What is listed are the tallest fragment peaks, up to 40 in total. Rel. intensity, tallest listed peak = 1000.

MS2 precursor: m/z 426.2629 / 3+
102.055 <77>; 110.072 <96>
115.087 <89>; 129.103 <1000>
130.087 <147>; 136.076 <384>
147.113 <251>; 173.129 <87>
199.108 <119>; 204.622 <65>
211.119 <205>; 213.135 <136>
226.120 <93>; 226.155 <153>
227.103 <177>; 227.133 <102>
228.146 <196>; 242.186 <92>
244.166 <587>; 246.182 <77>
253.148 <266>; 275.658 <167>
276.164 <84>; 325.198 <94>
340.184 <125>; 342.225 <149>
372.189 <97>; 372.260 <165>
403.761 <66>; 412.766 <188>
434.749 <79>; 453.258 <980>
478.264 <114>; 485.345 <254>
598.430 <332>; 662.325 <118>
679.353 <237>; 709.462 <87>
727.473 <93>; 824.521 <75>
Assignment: ARPQPELLKPK
Assignment confidence: confident
Theoretical neutral mass: 1275.7663 Da
Share of listed intensity explained: 79%
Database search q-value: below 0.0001
Residues whose order the peaks leave open: A1-R2
Matched peaks: imm. E = 102.055, y(1)-H2O = 129.103, y(1)-NH3 = 130.087, y(1) = 147.113, internal PE-CO = 199.108, b(2)-NH3 = 211.119, internal PQ = 226.120, y(2)-H2O = 226.155, internal PE = 227.103, b(4)(2+) = 227.133, b(2) = 228.146, internal LK = 242.186, y(2) = 244.166, b(5)(2+) = 275.658, b(5)(2+)+i = 276.164, b(3) = 325.198, b(6)(2+) = 340.184, y(3) = 372.260, y(7)-H2O(2+) = 403.761, y(7)(2+) = 412.766, b(4) = 453.258, y(4) = 485.345, y(5) = 598.430, b(6)-NH3 = 662.325, b(6) = 679.353, y(6)-H2O = 709.462, y(6) = 727.473, y(7) = 824.521

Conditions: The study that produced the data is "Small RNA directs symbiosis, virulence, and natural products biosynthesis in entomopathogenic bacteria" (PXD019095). The analysed material came from Photorhabdus laumondii. Enzyme: trypsin. Instrument used: Q Exactive.